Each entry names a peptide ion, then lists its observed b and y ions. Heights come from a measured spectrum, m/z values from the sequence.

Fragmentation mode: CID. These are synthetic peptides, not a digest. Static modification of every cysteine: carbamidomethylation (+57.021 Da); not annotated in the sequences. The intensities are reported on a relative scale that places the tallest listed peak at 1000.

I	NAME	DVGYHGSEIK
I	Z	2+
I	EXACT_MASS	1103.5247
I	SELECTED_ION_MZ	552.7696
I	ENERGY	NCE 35
| peak | m/e | intensity | label |
| ----- | ----- | ----- | ----- |
| 1 | 215.1026 | 90 | b2 |
| 2 | 260.1969 | 396 | y2 |
| 3 | 272.1241 | 103 | b3 |
| 4 | 335.6796 | 72 | y6 2+ |
| 5 | 389.2395 | 9 | y3 |
| 6 | 417.2112 | 63 | y7 2+ |
| 7 | 423.1748 | 10 | b8 2+ |
| 8 | 435.1874 | 45 | b4 |
| 9 | 445.7220 | 1000 | y8 2+ |
| 10 | 476.2715 | 55 | y4 |
| 11 | 479.7169 | 5 | b9 2+ |
| 12 | 495.2562 | 883 | y9 2+ |
| 13 | 533.2930 | 335 | y5 |
| 14 | 572.2463 | 151 | b5 |
| 15 | 629.2678 | 33 | b6 |
| 16 | 670.3519 | 470 | y6 |
| 17 | 716.2998 | 23 | b7 |
| 18 | 833.4152 | 62 | y7 |
| 19 | 845.3424 | 684 | b8 |
| 20 | 890.4366 | 479 | y8 |
| 21 | 958.4265 | 233 | b9 |
END

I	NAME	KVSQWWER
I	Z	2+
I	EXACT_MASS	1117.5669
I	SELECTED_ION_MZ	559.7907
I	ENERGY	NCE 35
| peak | m/e | intensity | label |
| ----- | ----- | ----- | ----- |
| 1 | 175.1190 | 52 | y1 |
| 2 | 228.1707 | 50 | b2 |
| 3 | 304.1616 | 29 | y2 |
| 4 | 315.1739 | 20 | b5 2+ |
| 5 | 315.2027 | 20 | b3 |
| 6 | 402.6930 | 4 | y5 2+ |
| 7 | 408.2136 | 16 | b6 2+ |
| 8 | 443.2613 | 7 | b4 |
| 9 | 446.2090 | 2 | y6 2+ |
| 10 | 472.7349 | 7 | b7 2+ |
| 11 | 490.2408 | 108 | y3 |
| 12 | 495.7432 | 9 | y7 2+ |
| 13 | 629.3406 | 24 | b5 |
| 14 | 676.3202 | 180 | y4 |
| 15 | 804.3787 | 99 | y5 |
| 16 | 815.4199 | 27 | b6 |
| 17 | 891.4108 | 1000 | y6 |
| 18 | 944.4625 | 109 | b7 |
| 19 | 990.4792 | 463 | y7 |
END

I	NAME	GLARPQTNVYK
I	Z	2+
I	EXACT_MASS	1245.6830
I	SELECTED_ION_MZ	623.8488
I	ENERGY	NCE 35
| peak | m/e | intensity | label |
| ----- | ----- | ----- | ----- |
| 1 | 242.1499 | 7 | b3 |
| 2 | 248.1555 | 5 | b5 2+ |
| 3 | 310.1761 | 346 | y2 |
| 4 | 312.1848 | 5 | b6 2+ |
| 5 | 312.6712 | 1 | y5 2+ |
| 6 | 398.2510 | 123 | b4 |
| 7 | 409.2445 | 56 | y3 |
| 8 | 419.7301 | 128 | b8 2+ |
| 9 | 425.2269 | 13 | y7 2+ |
| 10 | 469.2643 | 272 | b9 2+ |
| 11 | 495.3038 | 24 | b5 |
| 12 | 503.2774 | 22 | y8 2+ |
| 13 | 523.2875 | 42 | y4 |
| 14 | 538.7960 | 42 | y9 2+ |
| 15 | 550.7960 | 96 | b10 2+ |
| 16 | 595.3380 | 82 | y10 2+ |
| 17 | 624.3351 | 1 | y5 |
| 18 | 724.4100 | 59 | b7 |
| 19 | 752.3937 | 3 | y6 |
| 20 | 838.4530 | 217 | b8 |
| 21 | 849.4465 | 218 | y7 |
| 22 | 937.5214 | 1000 | b9 |
| 23 | 1005.5476 | 6 | y8 |
| 24 | 1076.5847 | 17 | y9 |
| 25 | 1100.5847 | 486 | b10 |
END

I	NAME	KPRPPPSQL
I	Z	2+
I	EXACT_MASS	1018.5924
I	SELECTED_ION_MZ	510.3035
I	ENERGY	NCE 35
| peak | m/e | intensity | label |
| ----- | ----- | ----- | ----- |
| 1 | 226.1550 | 54 | b2 |
| 2 | 240.1581 | 3 | b4 2+ |
| 3 | 260.1605 | 38 | y2 |
| 4 | 288.6844 | 16 | b5 2+ |
| 5 | 337.2108 | 58 | b6 2+ |
| 6 | 347.1925 | 50 | y3 |
| 7 | 380.7269 | 125 | b7 2+ |
| 8 | 382.2561 | 380 | b3 |
| 9 | 397.7296 | 6 | y7 2+ |
| 10 | 444.7561 | 1000 | b8 2+ |
| 11 | 446.2560 | 200 | y8 2+ |
| 12 | 479.3089 | 64 | b4 |
| 13 | 541.2980 | 52 | y5 |
| 14 | 576.3616 | 52 | b5 |
| 15 | 638.3508 | 800 | y6 |
| 16 | 673.4144 | 37 | b6 |
| 17 | 760.4464 | 166 | b7 |
| 18 | 794.4519 | 113 | y7 |
| 19 | 888.5050 | 48 | b8 |
| 20 | 891.5047 | 390 | y8 |
END